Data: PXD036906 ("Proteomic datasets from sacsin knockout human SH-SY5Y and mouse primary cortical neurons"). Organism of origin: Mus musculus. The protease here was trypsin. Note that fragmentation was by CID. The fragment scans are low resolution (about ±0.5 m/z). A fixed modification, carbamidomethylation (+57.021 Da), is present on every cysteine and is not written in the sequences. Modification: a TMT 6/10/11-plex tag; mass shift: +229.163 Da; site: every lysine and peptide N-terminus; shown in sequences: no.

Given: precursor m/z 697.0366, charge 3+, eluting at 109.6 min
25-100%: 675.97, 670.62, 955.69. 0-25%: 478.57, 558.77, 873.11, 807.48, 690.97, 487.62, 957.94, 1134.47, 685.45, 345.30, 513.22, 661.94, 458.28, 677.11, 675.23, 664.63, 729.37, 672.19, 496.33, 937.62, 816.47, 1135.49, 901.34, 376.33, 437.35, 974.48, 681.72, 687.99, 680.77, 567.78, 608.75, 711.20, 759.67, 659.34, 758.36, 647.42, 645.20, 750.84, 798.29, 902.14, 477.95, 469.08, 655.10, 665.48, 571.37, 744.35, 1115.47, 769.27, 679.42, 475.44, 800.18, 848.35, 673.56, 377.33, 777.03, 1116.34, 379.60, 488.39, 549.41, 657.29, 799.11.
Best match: FGPNLDTCPEGTILGLR (prob. 0.99)
Elemental formula: C89[13C]4H150N23[15N]O28S | Monoisotopic mass: 2088.0877 Da | Error: +0.1 ppm | Explained intensity: 40% | Bond coverage: 9 of 16 | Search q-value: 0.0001 | From protein: Neuralized-like protein 4 (Neurl4, Q5NCX5) | Location: 1234-1250 | Protein's organism: Mus musculus | Observed mass: 2088.088 Da | Residues whose order the peaks leave open: F1-L5, P9-E10, G11-I13
Peak annotations:
955.69,y9
478.57,y9^2+
558.77,y10^2+ or b8-H2O^2+
873.11,b14^2+
807.48,b13-H2O^2+
690.97,precursor-H2O^3+
487.62,b7^2+
957.94,b16^2+
1134.47,b8
345.30,y3
513.22,b3-H2O
458.28,y4
729.37,y7
816.47,b13^2+
1135.49,b8 M+1
901.34,b15^2+
974.48,b7
680.77,b10^2+
567.78,b8^2+
608.75,y11^2+
758.36,b5